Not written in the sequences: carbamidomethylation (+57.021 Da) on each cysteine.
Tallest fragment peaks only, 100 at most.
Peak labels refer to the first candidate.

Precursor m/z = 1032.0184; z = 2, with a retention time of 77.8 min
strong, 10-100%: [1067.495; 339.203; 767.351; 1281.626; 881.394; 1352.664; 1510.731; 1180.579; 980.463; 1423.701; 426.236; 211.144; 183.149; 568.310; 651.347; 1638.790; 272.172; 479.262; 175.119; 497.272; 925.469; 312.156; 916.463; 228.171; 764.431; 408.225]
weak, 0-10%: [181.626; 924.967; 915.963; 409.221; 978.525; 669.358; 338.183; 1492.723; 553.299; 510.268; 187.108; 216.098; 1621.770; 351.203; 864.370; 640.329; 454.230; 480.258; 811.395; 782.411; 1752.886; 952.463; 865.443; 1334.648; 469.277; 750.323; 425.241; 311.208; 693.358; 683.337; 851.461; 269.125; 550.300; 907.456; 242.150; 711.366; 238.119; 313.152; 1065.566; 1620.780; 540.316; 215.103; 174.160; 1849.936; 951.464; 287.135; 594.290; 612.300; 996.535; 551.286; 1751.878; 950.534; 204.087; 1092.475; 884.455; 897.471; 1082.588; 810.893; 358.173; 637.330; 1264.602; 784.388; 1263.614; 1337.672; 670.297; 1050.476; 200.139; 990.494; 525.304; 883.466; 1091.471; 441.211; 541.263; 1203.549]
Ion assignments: 175.12 (y1) | 183.15 (int PL-28) | 187.11 (a2) | 211.14 (int PL) | 215.10 (b2) | 216.10 (int QS) | 242.15 (int LQ) | 269.13 (int QSA-18) | 287.14 (int QSA) | 312.16 (b3) | 338.18 (y2) | 339.20 (int PLQ) | 358.17 (int QSAA) | 409.22 (y3) | 425.24 (b4) | 426.24 (int PLQS) | 497.27 (int PLQSA) | 510.27 (y4) | 525.30 (a5) | 553.30 (b5) | 568.31 (int PLQSAA) | 640.33 (b6) | 670.30 (y5) | 693.36 (b7-18) | 711.37 (b7) | 750.32 (y6-17) | 767.35 (y6) | 782.41 (b8) | 810.89 (y15-18^2) | 811.40 (y15-18^2 isotope) | 864.37 (y7-17) | 865.44 (b9-18) | 881.39 (y7) | 915.96 (y17-18^2) | 916.46 (y17-17^2) | 924.97 (y17^2) | 925.47 (y17^2 isotope) | 978.53 (b10-18) | 980.46 (y8) | 996.54 (b10) | 1050.48 (y9-17) | 1065.57 (b11-18) | 1067.50 (y9) | 1180.58 (y10) | 1263.61 (y11-18) | 1264.60 (y11-17) | 1281.63 (y11) | 1334.65 (y12-18) | 1352.66 (y12) | 1423.70 (y13) | 1492.72 (y14-18) | 1510.73 (y14) | 1620.78 (y15-18) | 1621.77 (y15-17) | 1638.79 (y15) | 1751.88 (y16) | 1752.89 (y16 isotope)
Call: DVPLQSAATLSVNPCTAYR (very high, 99%)
Molecular formula: C88H143N25O30S
Mass error: +3.3 ppm
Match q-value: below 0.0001
From protein: Enoyl-[acyl-carrier-protein] reductase, mitochondrial (Mecr, G3H1X7)
Location: 155-173
Taxon: Cricetulus griseus
Stretches of unproven order: D1-V2

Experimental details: Species sampled: Cricetulus griseus. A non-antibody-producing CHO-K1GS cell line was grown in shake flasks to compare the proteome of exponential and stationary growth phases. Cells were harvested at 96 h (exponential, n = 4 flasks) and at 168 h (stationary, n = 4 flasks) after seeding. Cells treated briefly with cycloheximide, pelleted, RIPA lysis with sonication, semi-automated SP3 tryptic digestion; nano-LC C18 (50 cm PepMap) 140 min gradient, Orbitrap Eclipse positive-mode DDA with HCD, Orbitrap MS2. Protein cleavage by trypsin. Fragmentation: HCD; instrument: Orbitrap Eclipse.